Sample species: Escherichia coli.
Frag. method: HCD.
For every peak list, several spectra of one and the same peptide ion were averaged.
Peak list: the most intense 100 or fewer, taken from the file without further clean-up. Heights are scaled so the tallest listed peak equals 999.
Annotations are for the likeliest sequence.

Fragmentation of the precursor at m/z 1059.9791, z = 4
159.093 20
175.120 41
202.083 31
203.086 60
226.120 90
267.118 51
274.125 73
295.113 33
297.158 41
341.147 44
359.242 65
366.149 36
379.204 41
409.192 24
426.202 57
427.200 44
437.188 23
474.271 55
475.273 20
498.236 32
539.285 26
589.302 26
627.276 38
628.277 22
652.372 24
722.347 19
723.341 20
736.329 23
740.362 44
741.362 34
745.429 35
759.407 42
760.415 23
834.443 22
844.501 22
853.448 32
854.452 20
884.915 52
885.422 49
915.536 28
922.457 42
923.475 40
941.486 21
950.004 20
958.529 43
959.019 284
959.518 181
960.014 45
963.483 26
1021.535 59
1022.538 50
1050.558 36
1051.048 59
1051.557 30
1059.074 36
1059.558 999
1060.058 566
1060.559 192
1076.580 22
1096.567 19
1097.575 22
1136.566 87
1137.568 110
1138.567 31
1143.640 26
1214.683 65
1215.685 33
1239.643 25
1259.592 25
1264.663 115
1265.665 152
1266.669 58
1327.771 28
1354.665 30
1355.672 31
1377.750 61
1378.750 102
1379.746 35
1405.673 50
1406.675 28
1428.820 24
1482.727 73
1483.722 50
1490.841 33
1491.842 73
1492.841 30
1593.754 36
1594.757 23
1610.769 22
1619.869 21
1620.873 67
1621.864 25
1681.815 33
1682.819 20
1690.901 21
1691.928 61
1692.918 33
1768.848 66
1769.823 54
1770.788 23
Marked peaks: y7 (736.329) | y13 (1405.673) | y16 +PHE (1768.848) | y16²⁺ (884.915) | y17²⁺ +I (941.486) | b2 +MY (295.113) | b3 +A (366.149) | y8-H2O²⁺ (409.192) | y32-NH3²⁺ (1770.788) | a2 (267.118) | imm W (159.093) | y16²⁺+i (885.422) | y13+i (1406.675) | y16+i (1769.823)
First choice: MYAEQGGAN[Deamidated]PDQVLNMTWNYAIPHEPKSEEVAMESNGK
Estimated confidence: doubtful
Competing matches: MYAEQGGANPDQVLN[Deamidated]MTWNYAIPHEPKSEEVAMESNGK (doubtful); MYAEQGGANPDQVLNMTWN[Deamidated]YAIPHEPKSEEVAMESNGK (doubtful)
The doubt is over which residue is modified.